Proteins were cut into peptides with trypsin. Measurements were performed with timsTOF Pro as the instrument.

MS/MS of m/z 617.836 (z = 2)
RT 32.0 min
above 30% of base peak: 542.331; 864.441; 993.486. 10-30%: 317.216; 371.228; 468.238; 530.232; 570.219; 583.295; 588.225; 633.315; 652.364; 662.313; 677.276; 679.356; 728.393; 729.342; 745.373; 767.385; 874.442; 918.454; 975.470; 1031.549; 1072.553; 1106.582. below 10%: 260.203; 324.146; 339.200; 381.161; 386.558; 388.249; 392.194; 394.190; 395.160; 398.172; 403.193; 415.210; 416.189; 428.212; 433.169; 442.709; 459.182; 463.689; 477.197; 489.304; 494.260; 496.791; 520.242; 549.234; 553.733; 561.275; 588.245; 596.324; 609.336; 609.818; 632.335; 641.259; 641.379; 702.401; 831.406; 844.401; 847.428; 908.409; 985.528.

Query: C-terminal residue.
K = lysine.

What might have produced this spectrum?
KLEPDYTALGK
Assignment confidence: 0.99

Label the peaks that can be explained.
317.22  y3
371.23  b3
388.25  y4
415.21  b7-H2O++
477.20  int. PDYT
489.30  y5
652.36  y6
729.34  b6-NH3
767.39  y7
847.43  b7
864.44  y8
918.45  b8
975.47  y9-H2O
993.49  y9
1031.55  b9
1106.58  y10